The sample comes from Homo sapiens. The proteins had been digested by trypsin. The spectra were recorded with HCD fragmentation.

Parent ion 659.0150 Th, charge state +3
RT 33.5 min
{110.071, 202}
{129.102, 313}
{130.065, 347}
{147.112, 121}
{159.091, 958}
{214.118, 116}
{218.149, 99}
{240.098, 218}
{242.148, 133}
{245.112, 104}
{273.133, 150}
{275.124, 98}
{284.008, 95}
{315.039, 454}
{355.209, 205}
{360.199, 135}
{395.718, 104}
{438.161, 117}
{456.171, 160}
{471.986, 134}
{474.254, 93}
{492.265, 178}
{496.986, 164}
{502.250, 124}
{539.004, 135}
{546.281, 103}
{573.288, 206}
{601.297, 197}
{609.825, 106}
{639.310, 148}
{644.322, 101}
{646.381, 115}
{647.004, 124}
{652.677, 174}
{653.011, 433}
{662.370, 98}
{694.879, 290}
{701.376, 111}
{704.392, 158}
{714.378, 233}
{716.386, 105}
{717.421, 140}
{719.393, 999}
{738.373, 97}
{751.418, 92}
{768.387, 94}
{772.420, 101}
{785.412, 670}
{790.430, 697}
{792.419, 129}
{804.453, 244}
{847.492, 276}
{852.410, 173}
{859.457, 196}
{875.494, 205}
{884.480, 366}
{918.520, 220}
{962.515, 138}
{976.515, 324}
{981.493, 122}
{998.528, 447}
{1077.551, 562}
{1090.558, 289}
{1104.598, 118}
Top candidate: QQTDIAVNWAGGLHHAKK picked at isotope +1 - 90%
Mods: none
Calculated mass: 1973.0231 Da
Matched intensity: 31%
Source protein: Histone deacetylase 1 (HDAC1, Q13547)
Protein's organism: Homo sapiens
Precursor neutral mass: 1974.023 Da (M+1 peak)
Annotated peaks: 159.091 -> imm. W, 653.011 -> prec-NH3+++, 129.102 -> y1-H2O, 694.879 -> y13++, 847.492 -> y8, 918.520 -> y9, 240.098 -> b2-NH3, 110.071 -> imm. H, 859.457 -> y16++, 652.677 -> prec-H2O+++, 852.410 -> b8-H2O, 456.171 -> b4-NH3, 639.310 -> b6-H2O, 147.112 -> y1, 1104.598 -> y10, 609.825 -> y11++, 738.373 -> b7-H2O, 474.254 -> HHAK internal, 751.418 -> y14++